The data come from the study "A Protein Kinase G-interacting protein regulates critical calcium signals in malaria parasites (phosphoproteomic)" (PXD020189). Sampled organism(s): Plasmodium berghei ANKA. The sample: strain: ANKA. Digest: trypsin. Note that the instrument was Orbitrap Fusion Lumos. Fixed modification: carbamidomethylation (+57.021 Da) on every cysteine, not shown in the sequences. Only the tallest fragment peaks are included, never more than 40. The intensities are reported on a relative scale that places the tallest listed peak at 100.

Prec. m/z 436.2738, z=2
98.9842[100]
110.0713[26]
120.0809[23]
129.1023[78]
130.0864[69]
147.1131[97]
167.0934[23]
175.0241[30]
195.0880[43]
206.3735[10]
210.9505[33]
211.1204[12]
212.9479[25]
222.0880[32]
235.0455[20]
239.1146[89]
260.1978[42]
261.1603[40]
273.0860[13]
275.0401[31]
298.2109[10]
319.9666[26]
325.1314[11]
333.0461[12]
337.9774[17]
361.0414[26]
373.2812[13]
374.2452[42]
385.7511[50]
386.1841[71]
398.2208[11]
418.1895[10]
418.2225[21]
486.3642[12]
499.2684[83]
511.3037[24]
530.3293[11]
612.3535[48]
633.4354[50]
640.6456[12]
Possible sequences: {"THFLLIK": "very strong"}
Modified residues: none
Molecular formula: C43H70N10O9
Calculated mass: 870.5327 Da
Mass error: +0.4 ppm
Backbone bonds with an ion: 6 of 6
Assigned peaks: 147.1131 = y1 | 239.1146 = b2 | 499.2684 = b4 | 129.1023 = y1-H2O | 386.1841 = b3 | 130.0864 = y1-NH3 | 385.7511 = y6++ | 633.4354 = y5 | 612.3535 = b5 | 260.1978 = y2 | 374.2452 = internal FLL | 261.1603 = internal FL | 110.0713 = immonium H | 511.3037 = internal HFLL | 120.0809 = immonium F | 373.2812 = y3 | 486.3642 = y4 | 211.1204 = a2 | 398.2208 = internal HFL